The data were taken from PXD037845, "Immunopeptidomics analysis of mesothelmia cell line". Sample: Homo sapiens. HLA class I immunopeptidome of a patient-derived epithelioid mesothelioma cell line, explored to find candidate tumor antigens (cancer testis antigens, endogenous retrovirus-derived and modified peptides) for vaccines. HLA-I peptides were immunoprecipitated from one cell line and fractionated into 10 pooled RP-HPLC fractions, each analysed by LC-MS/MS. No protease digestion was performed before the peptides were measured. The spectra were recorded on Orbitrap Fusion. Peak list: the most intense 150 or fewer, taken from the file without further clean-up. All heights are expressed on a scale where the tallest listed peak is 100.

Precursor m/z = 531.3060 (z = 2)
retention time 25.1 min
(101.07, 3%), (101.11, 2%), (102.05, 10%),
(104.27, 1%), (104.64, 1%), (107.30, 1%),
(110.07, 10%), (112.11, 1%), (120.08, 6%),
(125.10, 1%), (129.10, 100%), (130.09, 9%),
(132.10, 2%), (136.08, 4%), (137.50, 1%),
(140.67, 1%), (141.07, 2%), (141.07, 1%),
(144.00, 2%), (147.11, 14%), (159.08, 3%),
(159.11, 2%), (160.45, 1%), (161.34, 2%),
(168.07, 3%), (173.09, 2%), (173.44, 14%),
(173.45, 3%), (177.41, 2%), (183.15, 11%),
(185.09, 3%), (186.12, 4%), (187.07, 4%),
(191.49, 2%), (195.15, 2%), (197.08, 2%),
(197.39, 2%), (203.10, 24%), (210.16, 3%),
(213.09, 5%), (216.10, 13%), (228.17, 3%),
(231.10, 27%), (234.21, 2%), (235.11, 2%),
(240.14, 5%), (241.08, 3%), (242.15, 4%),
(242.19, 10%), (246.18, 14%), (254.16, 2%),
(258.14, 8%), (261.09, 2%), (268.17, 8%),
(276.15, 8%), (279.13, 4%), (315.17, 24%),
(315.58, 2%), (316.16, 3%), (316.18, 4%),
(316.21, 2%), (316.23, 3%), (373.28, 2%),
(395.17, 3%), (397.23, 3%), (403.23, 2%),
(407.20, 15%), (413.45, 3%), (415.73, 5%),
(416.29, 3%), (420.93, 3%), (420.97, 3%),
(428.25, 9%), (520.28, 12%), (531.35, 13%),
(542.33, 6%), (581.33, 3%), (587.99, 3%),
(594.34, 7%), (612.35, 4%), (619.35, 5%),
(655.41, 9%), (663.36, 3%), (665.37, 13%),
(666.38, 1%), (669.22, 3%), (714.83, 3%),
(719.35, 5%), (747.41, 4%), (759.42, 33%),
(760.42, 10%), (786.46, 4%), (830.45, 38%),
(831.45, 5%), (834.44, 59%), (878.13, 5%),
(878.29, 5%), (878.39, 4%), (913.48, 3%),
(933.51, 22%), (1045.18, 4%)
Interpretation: KVSQVIMEK
P(correct): 0.99
Formula: C46H84N12O14S
Explained intensity: 44%
Bonds covered: 8 of 8
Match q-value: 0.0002
Taxon: Homo sapiens
Neutral mass: 1060.597 Da
Order taken from the database: none
Fragment ions:
101.07  imm Q
101.11  a1
102.05  imm E
129.10  y1-H2O
130.09  y1-NH3
147.11  y1
210.16  b2-H2O
228.17  b2
258.14  y2-H2O
276.15  y2
315.17  internal VSQ
407.20  y3
428.25  internal SQVI
520.28  y4
542.33  b5
619.35  y5
655.41  b6
747.41  y6
786.46  b7
834.44  y7
933.51  y8